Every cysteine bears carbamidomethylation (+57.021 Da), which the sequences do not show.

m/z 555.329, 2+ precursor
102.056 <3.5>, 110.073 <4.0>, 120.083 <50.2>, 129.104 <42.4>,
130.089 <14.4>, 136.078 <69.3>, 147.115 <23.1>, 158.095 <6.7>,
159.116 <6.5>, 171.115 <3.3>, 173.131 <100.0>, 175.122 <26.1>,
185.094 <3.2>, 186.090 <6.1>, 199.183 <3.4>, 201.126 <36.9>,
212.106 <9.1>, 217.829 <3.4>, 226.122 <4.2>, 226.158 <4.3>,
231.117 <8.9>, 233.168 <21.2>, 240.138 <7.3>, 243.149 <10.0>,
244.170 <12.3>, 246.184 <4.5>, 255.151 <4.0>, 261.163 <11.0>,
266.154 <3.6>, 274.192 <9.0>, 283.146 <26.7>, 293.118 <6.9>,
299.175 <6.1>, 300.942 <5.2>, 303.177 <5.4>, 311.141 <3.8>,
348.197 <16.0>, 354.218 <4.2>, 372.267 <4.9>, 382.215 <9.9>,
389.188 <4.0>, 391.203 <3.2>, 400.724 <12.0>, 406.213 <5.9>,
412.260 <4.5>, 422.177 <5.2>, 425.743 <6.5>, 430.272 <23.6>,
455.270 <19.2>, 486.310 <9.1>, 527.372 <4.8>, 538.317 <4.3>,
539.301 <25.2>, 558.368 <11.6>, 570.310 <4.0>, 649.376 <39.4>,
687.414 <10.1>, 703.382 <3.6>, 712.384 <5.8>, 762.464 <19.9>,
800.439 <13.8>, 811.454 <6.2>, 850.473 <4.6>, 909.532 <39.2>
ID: SIFLYNKPK (confident)
PTMs: none; Molecular formula: C54H84N12O13; Source protein: Folate transporter (BTBSAS_250015, A0A291KFC6); Taxon: Brochothrix thermosphacta; Specificity: one end was not made by the enzyme
Labelled peaks: 173.131 a2 | 136.078 immonium Y | 120.083 immonium F | 129.104 y1-H2O | 649.376 y5 | 909.532 y7 | 201.126 b2 | 147.115 y1 | 233.168 internal IF-CO | 762.464 y6 | 455.270 y7 2+ | 348.197 b3 | 130.089 y1-NH3 | 244.170 y2 | 261.163 internal IF | 243.149 internal NK | 486.310 y4 | 406.213 internal YNK | 372.267 y3 | 226.158 y2-H2O | 391.203 internal LYN

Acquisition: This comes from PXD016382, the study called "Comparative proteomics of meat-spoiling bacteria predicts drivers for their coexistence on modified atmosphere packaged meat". Conditions of this sample: material: bacterial cells; medium: meat simulation medium; time: exponential growth phase. Protein cleavage by trypsin. Fragmentation: HCD; instrument: Q Exactive HF-X.